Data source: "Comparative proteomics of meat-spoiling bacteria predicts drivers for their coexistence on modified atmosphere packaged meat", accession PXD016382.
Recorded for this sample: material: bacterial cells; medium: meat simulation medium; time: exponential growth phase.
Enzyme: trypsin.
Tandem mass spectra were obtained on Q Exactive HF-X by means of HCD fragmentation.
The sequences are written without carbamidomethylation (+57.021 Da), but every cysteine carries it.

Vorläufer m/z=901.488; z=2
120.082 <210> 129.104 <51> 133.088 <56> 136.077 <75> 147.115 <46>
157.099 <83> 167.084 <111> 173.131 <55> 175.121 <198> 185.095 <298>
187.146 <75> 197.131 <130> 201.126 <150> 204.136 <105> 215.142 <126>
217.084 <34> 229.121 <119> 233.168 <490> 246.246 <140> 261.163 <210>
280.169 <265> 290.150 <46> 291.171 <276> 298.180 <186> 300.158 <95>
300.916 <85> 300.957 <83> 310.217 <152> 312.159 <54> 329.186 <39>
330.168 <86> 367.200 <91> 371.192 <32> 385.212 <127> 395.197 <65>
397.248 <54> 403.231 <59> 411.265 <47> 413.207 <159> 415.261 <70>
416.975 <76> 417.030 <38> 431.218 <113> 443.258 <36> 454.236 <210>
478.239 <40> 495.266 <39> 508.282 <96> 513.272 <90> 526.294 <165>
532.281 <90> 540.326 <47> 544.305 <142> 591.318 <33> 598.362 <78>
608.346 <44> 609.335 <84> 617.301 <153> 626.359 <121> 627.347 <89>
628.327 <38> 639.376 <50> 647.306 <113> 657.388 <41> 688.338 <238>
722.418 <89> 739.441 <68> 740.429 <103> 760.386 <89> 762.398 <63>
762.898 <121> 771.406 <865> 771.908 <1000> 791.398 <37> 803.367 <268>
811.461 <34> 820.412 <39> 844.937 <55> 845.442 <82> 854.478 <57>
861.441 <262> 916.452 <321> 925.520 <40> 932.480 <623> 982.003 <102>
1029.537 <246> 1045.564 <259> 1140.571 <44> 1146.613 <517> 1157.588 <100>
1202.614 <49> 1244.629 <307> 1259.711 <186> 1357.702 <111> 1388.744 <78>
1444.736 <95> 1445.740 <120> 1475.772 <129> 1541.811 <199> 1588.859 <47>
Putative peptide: LFPSLSQLLDAYYSGK 99%
PTMs: none
Molecular formula: C85H128N18O25
Monoisotopic mass: 1800.9298 Da
Neutral mass: 1800.961 Da
Stretches of unproven order: none
Explained peaks:
771.908 → y14 2+ 13C
771.406 → y14 2+
233.168 → a2
916.452 → y8
1244.629 → y11
291.171 → y3
803.367 → y7
280.169 → internal PSL-H2O
1029.537 → y9
688.338 → y6
120.082 → imm. F
454.236 → y4
261.163 → b2
1541.811 → y14
298.180 → internal PSL
617.301 → y5
385.212 → internal PSLS
626.359 → internal PSLSQL
762.898 → y14-NH3 2+
1445.740 → y13 13C
1357.702 → y12
204.136 → y2
1157.588 → y10
300.158 → internal LDA
1444.736 → y13
513.272 → internal PSLSQ
845.442 → y15 2+ 13C
136.077 → imm. Y
762.398 → y14-H2O 2+
844.937 → y15 2+
129.104 → y1-H2O
540.326 → b5-H2O
147.115 → y1
1140.571 → y10-NH3
329.186 → internal LSQ